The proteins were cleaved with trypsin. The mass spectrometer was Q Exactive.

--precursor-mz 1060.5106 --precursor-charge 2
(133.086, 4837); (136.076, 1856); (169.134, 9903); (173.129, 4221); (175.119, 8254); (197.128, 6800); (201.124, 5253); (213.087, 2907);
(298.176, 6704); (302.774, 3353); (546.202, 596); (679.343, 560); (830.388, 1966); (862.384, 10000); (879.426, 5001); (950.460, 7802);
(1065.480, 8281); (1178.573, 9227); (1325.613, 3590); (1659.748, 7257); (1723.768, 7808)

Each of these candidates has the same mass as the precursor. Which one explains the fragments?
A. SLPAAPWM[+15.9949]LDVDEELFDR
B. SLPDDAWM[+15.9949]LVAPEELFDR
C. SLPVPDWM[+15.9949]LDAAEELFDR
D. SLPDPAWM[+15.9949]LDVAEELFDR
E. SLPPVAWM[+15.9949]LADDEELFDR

SLPVPDWM[+15.9949]LDAAEELFDR, candidate C.

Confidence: high
Fragment assignments: 169.134 (internal PV-CO), 173.129 (a2), 175.119 (y1), 197.128 (internal PV), 201.124 (b2), 213.087 (internal PD), 298.176 (b3), 546.202 (internal PDWM[+15.9949]), 679.343 (y5), 830.388 (y14-CH4SO^2), 862.384 (y14^2), 879.426 (y7), 950.460 (y8), 1065.480 (y9), 1178.573 (y10), 1325.613 (y11), 1723.768 (y14)